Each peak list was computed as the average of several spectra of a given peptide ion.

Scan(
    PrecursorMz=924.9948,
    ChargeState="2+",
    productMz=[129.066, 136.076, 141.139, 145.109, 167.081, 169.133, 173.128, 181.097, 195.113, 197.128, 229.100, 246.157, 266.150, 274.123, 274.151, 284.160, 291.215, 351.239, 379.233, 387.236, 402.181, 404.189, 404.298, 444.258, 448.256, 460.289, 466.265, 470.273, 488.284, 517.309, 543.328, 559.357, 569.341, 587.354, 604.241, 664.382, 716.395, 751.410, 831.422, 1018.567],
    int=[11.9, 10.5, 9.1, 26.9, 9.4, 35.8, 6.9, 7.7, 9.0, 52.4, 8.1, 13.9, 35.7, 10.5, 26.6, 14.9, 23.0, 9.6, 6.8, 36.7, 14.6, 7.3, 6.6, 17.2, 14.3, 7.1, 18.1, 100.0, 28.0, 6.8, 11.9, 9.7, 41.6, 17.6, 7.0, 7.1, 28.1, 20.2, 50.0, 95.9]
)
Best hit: (itraq4)-EITVEDPAVSFTQLR
Estimated confidence: 99%
Alternatives: none close
Modified residues: an iTRAQ 4-plex tag on the N-terminus
Explained intensity: 59%
Backbone bonds with an ion: 9 of 14
Fragment matches: [(517.309, "y4"), (664.382, "y5 +F"), (751.410, "y6 +S"), (1018.567, "y9 +PAV"), (274.151, "b1 +(itraq4)-E"), (387.236, "b2 +I"), (488.284, "b3 +T"), (587.354, "b4 +V"), (716.395, "b5 +E"), (831.422, "b6 +D"), (470.273, "b3-H2O"), (569.341, "b4-H2O"), (246.157, "a1"), (460.289, "a3"), (559.357, "a4"), (145.109, "whole tag")]

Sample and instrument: Species: Plasmodium falciparum. Ion dissociation was performed by HCD.